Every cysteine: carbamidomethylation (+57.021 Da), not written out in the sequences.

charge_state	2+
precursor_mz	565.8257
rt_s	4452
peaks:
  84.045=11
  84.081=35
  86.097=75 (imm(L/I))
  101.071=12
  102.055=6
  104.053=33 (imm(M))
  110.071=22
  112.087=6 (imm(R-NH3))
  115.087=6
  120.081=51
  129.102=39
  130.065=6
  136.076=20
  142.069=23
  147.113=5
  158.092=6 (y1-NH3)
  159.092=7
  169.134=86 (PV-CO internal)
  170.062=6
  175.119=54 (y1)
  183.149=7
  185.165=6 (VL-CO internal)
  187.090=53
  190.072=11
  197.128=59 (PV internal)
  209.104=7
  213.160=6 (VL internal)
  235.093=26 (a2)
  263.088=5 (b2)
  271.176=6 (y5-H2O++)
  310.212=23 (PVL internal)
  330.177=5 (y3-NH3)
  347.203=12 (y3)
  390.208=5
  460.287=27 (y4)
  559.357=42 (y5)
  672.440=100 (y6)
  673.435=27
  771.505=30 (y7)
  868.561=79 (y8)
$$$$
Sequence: MMPVLVLTAR
Estimated probability: 99%
Modified residues: none
Formula: C50H91N13O12S2
Calculated monoisotopic mass: 1129.6352 Da
Share of listed intensity explained: 66%
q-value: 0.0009
Precursor neutral mass: 1129.637 Da

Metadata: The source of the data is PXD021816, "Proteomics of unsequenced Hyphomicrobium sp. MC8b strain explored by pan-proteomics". Sample origin: Hyphomicrobium sp. MC8b. The sample: strain: MC8b; material: cells; medium: mineral minimal medium; time: exponential phase; genome: PRJEB40967. Protease for the digest: trypsin. Acquisition instrument: Q Exactive HF.